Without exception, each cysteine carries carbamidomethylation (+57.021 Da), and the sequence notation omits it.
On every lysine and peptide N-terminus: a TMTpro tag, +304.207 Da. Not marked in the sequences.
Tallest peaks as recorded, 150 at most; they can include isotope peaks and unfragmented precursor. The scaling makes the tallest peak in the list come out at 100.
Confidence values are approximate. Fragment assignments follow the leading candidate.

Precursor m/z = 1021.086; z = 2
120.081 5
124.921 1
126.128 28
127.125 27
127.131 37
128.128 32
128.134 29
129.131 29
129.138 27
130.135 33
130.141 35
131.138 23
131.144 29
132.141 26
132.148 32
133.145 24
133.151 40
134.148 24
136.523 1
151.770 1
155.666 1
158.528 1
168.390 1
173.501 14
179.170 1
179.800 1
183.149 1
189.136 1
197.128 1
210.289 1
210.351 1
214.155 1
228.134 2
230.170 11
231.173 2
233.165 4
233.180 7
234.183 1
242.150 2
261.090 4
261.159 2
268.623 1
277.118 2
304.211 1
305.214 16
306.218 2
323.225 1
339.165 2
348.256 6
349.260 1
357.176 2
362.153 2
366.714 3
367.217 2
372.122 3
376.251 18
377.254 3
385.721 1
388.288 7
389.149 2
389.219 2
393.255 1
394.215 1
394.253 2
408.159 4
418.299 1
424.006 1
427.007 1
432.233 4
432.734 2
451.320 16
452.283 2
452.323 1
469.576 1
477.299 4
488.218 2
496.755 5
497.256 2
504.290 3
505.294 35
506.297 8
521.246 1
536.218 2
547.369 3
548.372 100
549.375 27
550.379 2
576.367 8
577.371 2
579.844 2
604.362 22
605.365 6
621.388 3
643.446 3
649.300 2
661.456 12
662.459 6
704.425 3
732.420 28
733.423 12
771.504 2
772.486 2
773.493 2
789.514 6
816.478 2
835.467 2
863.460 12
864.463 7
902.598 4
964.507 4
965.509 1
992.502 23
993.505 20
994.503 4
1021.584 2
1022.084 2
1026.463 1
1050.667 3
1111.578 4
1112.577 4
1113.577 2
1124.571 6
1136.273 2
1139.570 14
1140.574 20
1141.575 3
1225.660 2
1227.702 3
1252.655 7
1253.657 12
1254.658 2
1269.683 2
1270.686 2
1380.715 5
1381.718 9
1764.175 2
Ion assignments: immonium F = 120.081 | tag reporter = 126.128 | tag reporter = 127.125 | tag reporter = 127.131 | tag reporter = 128.128 | tag reporter = 128.134 | tag reporter = 129.131 | tag reporter = 129.138 | tag reporter = 130.135 | tag reporter = 130.141 | tag reporter = 131.138 | tag reporter = 131.144 | tag reporter = 132.141 | tag reporter = 132.148 | tag reporter = 133.145 | tag reporter = 133.151 | tag reporter = 134.148 | IQ-CO internal = 214.155 | VQ internal = 228.134 | FI-CO internal = 233.165 | IQ internal = 242.150 | ME internal = 261.090 | FI internal = 261.159 | EF internal = 277.118 | tag ion = 305.214 | tag ion 13C = 306.218 | EVQ-H2O internal = 339.165 | a1 = 348.256 | a1 13C = 349.260 | EVQ internal = 357.176 | b1 = 376.251 | b1 13C = 377.254 | QME internal = 389.149 | FIQ internal = 389.219 | MEF internal = 408.159 | y1 = 451.320 | IQLP internal = 452.283 | y1 13C = 452.323 | a2 = 477.299 | EVQM internal = 488.218 | b2 = 505.294 | b2 13C = 506.297 | MEFI internal = 521.246 | QMEF internal = 536.218 | y2 = 548.372 | y2 13C = 549.375 | y2 13C2 = 550.379 | a3 = 576.367 | a3 13C = 577.371 | b3 = 604.362 | b3 13C = 605.365 | y3-H2O = 643.446 | y3 = 661.456 | y3 13C = 662.459 | a4 = 704.425 | b4 = 732.420 | b4 13C = 733.423 | y4-H2O = 771.504 | y4-NH3 = 772.486 | y4-NH3 13C = 773.493 | y4 = 789.514 | a5 = 835.467 | b5 = 863.460 | b5 13C = 864.463 | y5 = 902.598 | a6 = 964.507 | a6 13C = 965.509 | b6 = 992.502 | b6 13C = 993.505 | b6 13C2 = 994.503 | a7 = 1111.578 | a7 13C = 1112.577 | a7 13C2 = 1113.577 | b7 = 1139.570 | b8 = 1252.655 | b9 = 1380.715
Sequence: AEVQMEFIQLPK 0.99
Chemical formula: C81[13C]14H155N17[15N]4O25S
Protein match: Microtubule-associated protein 2 (Map2, P15146)
Protein positions: 1197-1208
Protein's organism: Rattus norvegicus
Measured neutral mass: 2040.157 Da
Order not shown by the fragments: none

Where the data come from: Organism(s): Rattus norvegicus. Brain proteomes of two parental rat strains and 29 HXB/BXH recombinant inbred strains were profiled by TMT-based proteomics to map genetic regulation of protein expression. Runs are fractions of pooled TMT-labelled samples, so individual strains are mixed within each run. Conditions of this sample: material: whole brain. Enzyme used for proteolysis: trypsin. Acquired on Orbitrap Fusion with HCD.